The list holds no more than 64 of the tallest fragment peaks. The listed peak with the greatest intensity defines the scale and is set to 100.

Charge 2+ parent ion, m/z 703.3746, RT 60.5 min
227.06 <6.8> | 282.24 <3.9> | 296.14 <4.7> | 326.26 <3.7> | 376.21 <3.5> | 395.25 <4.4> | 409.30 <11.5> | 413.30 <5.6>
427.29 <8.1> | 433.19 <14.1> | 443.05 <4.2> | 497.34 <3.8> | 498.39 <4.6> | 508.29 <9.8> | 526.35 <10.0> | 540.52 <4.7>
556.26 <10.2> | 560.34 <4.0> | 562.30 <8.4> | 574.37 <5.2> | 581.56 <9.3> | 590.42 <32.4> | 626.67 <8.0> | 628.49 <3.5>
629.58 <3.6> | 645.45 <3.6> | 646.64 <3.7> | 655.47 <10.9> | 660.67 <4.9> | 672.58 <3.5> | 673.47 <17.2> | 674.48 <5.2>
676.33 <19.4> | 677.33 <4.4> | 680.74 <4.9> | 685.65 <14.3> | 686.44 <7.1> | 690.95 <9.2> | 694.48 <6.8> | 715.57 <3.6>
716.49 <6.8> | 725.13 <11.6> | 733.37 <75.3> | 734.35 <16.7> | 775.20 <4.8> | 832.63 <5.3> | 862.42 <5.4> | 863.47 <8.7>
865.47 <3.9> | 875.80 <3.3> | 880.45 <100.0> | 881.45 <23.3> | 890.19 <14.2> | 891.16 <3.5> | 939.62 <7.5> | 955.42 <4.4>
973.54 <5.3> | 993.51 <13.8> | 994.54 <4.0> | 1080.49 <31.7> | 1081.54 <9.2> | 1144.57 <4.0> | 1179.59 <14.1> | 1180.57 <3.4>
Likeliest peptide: ILVSLFGNEGNSR [99%]
Chemical formula: C61H100N18O20 | Explained intensity: 73% | Bonds covered: 10 of 12 | Specificity: one end was not made by the enzyme | Residues the ladder does not order: S12-R13
What each peak is: 227.06: b(2)+ | 326.26: b(3)+ | 376.21: y(3)+ | 395.25: b(4)-H2O+ | 413.30: b(4)+ | 433.19: y(4)+ | 497.34: y(9)++ | 498.39: a(5)+ | 508.29: b(5)-H2O+ | 526.35: b(5)+ | 562.30: y(5)+ | 581.56: y(11)-H2O++ | 590.42: y(11)++ | 645.45: a(6)+ | 655.47: b(6)-H2O+ | 673.47: b(6)+ | 674.48: b(6)+ M+1 | 676.33: y(6)+ | 677.33: y(6)+ M+1 | 694.48: precursor-H2O++ | 733.37: y(7)+ | 734.35: y(7)+ M+1 | 862.42: y(8)-H2O+ | 863.47: y(8)-NH3+ | 880.45: y(8)+ | 881.45: y(8)+ M+1 | 973.54: b(9)+ | 993.51: y(9)+ | 994.54: y(9)+ M+1 | 1080.49: y(10)+ | 1081.54: y(10)+ M+1 | 1144.57: b(11)+ | 1179.59: y(11)+ | 1180.57: y(11)+ M+1

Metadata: The proteins were cleaved with trypsin. Peptides were fragmented with CID and the spectra were recorded on LTQ Orbitrap Velos. Expect fragment mass errors of up to 0.5 m/z.